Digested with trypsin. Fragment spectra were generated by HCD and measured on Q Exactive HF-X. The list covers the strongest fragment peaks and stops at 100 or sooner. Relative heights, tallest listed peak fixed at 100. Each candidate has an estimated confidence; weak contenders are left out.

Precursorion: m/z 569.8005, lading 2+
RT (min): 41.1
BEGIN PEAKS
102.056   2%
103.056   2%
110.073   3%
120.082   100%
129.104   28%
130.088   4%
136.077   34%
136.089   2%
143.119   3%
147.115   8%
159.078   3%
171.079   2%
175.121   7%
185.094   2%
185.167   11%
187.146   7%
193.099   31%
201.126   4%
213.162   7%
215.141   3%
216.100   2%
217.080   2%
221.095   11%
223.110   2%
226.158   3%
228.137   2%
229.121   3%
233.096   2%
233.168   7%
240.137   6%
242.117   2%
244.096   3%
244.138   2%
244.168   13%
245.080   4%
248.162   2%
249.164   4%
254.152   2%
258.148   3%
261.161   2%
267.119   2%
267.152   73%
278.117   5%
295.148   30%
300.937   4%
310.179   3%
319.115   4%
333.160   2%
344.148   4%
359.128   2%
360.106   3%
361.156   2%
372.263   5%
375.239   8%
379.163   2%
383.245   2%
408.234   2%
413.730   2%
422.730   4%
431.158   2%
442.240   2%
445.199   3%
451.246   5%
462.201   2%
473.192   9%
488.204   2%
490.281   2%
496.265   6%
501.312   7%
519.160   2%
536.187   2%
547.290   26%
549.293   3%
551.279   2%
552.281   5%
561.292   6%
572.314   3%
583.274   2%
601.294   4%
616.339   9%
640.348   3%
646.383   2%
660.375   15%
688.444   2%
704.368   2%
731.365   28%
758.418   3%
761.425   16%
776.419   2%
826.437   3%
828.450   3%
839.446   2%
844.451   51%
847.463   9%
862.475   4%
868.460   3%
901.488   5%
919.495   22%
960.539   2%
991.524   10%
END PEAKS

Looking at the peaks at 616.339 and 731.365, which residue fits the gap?
The gap equals 115.026 and corresponds to aspartate (D), which has a residue mass of 115.027.

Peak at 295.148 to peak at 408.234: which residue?
The gap is 113.086, which matches leucine or isoleucine (L/I), residue mass 113.084.

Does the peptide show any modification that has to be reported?
No, nothing to report.

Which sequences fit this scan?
{"FFLDDEKPK": 0.99}

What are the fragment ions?
| m/z | ion |
|---|---|
| 102.056 | Imm-E |
| 120.082 | Imm-F |
| 129.104 | y1-18 |
| 130.088 | y1-17 |
| 147.115 | y1 |
| 201.126 | int(LD-28) |
| 226.158 | y2-18 |
| 229.121 | int(LD) |
| 233.168 | int(FL-28) |
| 240.137 | int(EK-18) |
| 244.168 | y2 |
| 245.080 | int(DE) |
| 258.148 | int(EK) |
| 261.161 | int(FL) |
| 267.152 | a2 |
| 295.148 | b2 |
| 344.148 | int(LDD) |
| 360.106 | int(DDE) |
| 372.263 | y3 |
| 408.234 | b3 |
| 422.730 | y7^2 |
| 473.192 | int(LDDE) |
| 488.204 | int(DDEK) |
| 496.265 | y8^2 |
| 501.312 | y4 |
| 561.292 | precursor-17^2 |
| 616.339 | y5 |
| 731.365 | y6 |
| 826.437 | y7-18 |
| 844.451 | y7 |
| 991.524 | y8 |

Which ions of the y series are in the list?
y1, y2, y3, y4, y5, y6, y7 and y8.

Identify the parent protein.
IMP dehydrogenase (KII88_04460, A0AB35FYN1, Leuconostoc gelidum), residues 4 to 12; number of other genes with the same peptide: 1.

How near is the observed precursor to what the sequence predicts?
Theoretical m/z = 569.7926, thus error = +13.9 ppm.

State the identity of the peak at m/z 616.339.
The ion y5 gives the peak at m/z 616.339; it corresponds to the last 5 residues (DEKPK), charge 1+.